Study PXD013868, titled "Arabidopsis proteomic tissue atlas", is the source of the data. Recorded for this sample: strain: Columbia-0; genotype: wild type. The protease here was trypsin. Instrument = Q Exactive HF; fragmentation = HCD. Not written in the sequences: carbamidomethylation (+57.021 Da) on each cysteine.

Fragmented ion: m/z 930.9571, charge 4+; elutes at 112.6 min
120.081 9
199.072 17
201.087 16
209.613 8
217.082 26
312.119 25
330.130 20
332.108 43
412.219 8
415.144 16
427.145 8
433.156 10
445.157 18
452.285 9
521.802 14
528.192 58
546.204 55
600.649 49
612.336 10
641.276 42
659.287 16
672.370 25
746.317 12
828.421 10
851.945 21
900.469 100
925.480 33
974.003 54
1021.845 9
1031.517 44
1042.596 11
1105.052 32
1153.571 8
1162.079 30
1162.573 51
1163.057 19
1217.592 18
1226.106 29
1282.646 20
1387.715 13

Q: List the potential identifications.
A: [Acetyl]-ASEDTLSSNPLLQNFDFPPFDSVDAHHVRPGIR
Conf.: 99%

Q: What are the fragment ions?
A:
120.081 → immonium F
199.072 → int SE-H2O
201.087 → b2
217.082 → int SE
312.119 → b3-H2O
330.130 → b3
332.108 → int SED
412.219 → int SNPL
427.145 → b4-H2O
433.156 → int SEDT
445.157 → b4
452.285 → int PLLQ
521.802 → y9(2+)
528.192 → b5-H2O
546.204 → b5
600.649 → y16(3+)
641.276 → b6-H2O
659.287 → b6
672.370 → y12(2+)
746.317 → b7
851.945 → y15(2+)
900.469 → y16(2+)
925.480 → y24(3+)
974.003 → y17(2+)
1031.517 → y18(2+)
1042.596 → y9
1105.052 → y19(2+)
1153.571 → y20-NH3(2+)
1162.079 → y20(2+)
1162.573 → y20(2+) isotope
1217.592 → y21-NH3(2+)
1226.106 → y21(2+)
1282.646 → y22(2+)
1387.715 → y24(2+)

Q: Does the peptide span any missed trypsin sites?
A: No.

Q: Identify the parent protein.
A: Probable cytosolic oligopeptidase A (CYOP, Q949P2), residues 2 to 34 (other genes whose proteins hold it: 1).

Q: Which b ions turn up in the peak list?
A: b2, b3, b4, b5, b6 and b7.

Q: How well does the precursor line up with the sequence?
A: We calculate m/z 930.9565, so the error is +0.7 ppm.